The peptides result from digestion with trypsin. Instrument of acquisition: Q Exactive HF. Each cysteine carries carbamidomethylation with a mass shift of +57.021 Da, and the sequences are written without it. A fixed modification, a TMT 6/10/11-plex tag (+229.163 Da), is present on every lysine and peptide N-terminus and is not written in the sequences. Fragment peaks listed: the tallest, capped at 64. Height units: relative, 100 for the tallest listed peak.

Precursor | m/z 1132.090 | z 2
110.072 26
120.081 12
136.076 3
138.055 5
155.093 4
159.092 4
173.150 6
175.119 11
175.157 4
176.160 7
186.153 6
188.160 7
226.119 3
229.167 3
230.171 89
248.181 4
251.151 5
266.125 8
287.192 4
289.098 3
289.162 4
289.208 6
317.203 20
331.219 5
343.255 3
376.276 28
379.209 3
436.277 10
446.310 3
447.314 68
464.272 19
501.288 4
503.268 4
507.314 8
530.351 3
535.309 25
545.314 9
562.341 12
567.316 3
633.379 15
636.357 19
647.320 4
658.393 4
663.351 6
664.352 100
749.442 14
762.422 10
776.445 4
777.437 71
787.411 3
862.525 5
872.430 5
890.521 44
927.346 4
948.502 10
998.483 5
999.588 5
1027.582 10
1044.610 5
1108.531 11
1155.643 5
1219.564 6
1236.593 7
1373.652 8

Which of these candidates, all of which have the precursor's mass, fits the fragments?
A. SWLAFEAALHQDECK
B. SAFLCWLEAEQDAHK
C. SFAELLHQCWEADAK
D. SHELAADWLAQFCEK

SFAELLHQCWEADAK, option C.

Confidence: very high, 99%
Peak assignments:
ion	m/z
y1 +K	376.276
y2 +A	447.314
y3 +D	562.341
y4 +A	633.379
y5 +E	762.422
y6 +W	948.502
y7 +C	1108.531
y8 +Q	1236.593
y9 +H	1373.652
b1 +S	317.203
b2 +F	464.272
b3 +A	535.309
b4 +E	664.352
b5 +L	777.437
b6 +L	890.521
b7 +H	1027.582
b8 +Q	1155.643
y3-NH3	545.314
y8-NH3	1219.564
a1	289.208
a2	436.277
a3	507.314
a4	636.357
a5	749.442
a6	862.525
a7	999.588
int(LH)	251.151
int(HQ)	266.125
int(QC)	289.098
int(LHQ)	379.209
immonium H	110.072
immonium F	120.081
immonium W	159.092
intact tag	230.171